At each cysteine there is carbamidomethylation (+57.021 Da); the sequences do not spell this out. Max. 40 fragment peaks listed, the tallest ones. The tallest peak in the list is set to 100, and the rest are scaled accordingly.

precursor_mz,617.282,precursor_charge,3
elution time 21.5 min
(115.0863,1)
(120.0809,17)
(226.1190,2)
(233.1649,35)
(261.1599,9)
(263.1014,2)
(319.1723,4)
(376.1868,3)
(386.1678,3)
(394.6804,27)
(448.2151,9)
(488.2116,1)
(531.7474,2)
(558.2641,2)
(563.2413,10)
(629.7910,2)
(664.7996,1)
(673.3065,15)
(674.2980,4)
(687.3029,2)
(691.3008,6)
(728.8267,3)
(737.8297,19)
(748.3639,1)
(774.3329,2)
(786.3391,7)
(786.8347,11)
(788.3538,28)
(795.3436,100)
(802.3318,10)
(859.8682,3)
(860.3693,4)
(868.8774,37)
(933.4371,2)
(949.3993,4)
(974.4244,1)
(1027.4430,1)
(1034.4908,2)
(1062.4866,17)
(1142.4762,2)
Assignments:
120.0809 → imm F
226.1190 → internal-PQ
233.1649 → a2
261.1599 → b2
263.1014 → internal-FD
319.1723 → y3
376.1868 → b3
386.1678 → y7-NH3++
394.6804 → y7++
448.2151 → y4
488.2116 → internal-DESR
531.7474 → b9++
563.2413 → y5
629.7910 → y11++
664.7996 → y12-NH3++
673.3065 → y12++
691.3008 → y6
728.8267 → y13-H2O++
737.8297 → y13++
748.3639 → b6
786.3391 → y14-H2O++
786.8347 → y14-NH3++
788.3538 → y7
795.3436 → y14++
859.8682 → y15-H2O++
860.3693 → y15-NH3++
868.8774 → y15++
933.4371 → b8
974.4244 → y9
1034.4908 → a9
1062.4866 → b9
Call: LFDESRQGEPQDESGR
Chance of being right: 0.99
Modified residues: none
Bonds covered: 13 of 15
Stretches of unproven order: S14-R16

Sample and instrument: Sample details: run type: standard. Fragmented by HCD. Origin: chemical peptide synthesis.